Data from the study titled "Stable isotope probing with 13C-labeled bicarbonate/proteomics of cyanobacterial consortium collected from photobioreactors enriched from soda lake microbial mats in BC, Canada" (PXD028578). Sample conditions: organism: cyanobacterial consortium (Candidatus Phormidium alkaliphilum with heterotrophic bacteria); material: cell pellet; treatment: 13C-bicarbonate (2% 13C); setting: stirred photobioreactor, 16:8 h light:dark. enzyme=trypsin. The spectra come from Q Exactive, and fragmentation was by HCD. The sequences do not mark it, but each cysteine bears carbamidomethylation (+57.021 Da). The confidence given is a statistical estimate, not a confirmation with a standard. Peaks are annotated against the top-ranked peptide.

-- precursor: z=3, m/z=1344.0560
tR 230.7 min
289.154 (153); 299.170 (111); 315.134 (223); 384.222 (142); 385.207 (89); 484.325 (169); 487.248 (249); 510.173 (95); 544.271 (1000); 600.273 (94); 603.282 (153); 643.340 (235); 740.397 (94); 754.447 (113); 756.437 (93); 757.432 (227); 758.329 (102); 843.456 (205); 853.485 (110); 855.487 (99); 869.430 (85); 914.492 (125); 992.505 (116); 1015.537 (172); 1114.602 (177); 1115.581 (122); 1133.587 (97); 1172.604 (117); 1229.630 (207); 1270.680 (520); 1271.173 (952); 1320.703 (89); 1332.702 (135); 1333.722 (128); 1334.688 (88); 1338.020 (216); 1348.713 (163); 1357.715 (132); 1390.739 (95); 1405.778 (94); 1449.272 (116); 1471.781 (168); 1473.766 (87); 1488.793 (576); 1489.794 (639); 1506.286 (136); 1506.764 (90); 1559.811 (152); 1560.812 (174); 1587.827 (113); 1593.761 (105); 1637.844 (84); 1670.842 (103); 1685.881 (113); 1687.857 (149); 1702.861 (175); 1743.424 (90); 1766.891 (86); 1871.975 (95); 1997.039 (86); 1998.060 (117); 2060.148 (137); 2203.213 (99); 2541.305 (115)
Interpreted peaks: 544.27 y6, 1271.17 b25++, 1489.79 b14, 1488.79 y15, 1270.68 y26++, 487.25 y5, 643.34 y7, 1338.02 precursor-NH3+++, 1229.63 y13, 843.46 y9, 1114.60 y12, 1702.86 y34++, 1560.81 y16 iso1, 1015.54 y11, 1471.78 b14-H2O, 1348.71 y28++, 1559.81 y16, 1687.86 y17, 384.22 b4, 1506.29 y31++, 1357.72 y14, 1333.72 b12, 914.49 y10, 1115.58 b10-H2O, 1172.60 y24++, 1449.27 b28-H2O++, 754.45 b7, 1587.83 y32++, 1685.88 b16, 299.17 internal VQA, 1670.84 y17-NH3, 855.49 b8, 1133.59 b10, 1871.98 y19, 1390.74 b13, 756.44 y8, 1743.42 b34++, 1766.89 y35++
Rank 1: VLNGLKETYN[Deamidated]SLGVPVGSTVQAIQAMKDVTASLVGPDAGK at M+1
Confidence: 70%
Alternative assignments: VLNGLKETYNSLGVPVGSTVQAIQAMKDVTASLVGPDAGK at M+2, probability 15%; VLNGLKETYNSLGVPVGSTVQ[Deamidated]AIQAMKDVTASLVGPDAGK at M+1, probability 5%